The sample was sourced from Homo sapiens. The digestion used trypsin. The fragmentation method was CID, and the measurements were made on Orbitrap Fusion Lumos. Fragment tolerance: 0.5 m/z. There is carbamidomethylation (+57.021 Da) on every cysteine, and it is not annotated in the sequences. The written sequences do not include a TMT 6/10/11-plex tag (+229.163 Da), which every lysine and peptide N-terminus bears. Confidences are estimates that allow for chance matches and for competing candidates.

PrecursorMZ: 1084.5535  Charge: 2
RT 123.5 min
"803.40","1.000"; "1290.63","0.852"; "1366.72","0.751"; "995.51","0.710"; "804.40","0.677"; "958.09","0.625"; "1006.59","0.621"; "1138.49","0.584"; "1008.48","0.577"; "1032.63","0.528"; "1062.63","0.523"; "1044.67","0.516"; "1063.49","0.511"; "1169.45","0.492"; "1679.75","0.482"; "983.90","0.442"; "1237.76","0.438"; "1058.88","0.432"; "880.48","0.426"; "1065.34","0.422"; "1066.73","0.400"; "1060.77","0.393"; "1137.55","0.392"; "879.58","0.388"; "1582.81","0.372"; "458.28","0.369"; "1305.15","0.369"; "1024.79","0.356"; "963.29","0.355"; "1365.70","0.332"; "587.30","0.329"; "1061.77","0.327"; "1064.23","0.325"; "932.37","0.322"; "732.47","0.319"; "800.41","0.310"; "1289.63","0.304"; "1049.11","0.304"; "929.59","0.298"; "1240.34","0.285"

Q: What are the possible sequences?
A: {"DLETDEVEEFLENK": 0.99}

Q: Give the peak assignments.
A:
- b2, 458.28
- b3, 587.30
- y4, 732.47
- b5, 803.40
- y5, 879.58
- b6, 932.37
- y6, 1008.48
- y7, 1137.55
- b9, 1289.63
- y9, 1365.70

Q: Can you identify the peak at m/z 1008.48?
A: Ion y6 is the peak at m/z 1008.48: the last 6 residues (EFLENK), charge 1+.

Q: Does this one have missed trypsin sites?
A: Count: 0.

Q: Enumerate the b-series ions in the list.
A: b2, b3, b5, b6 and b9.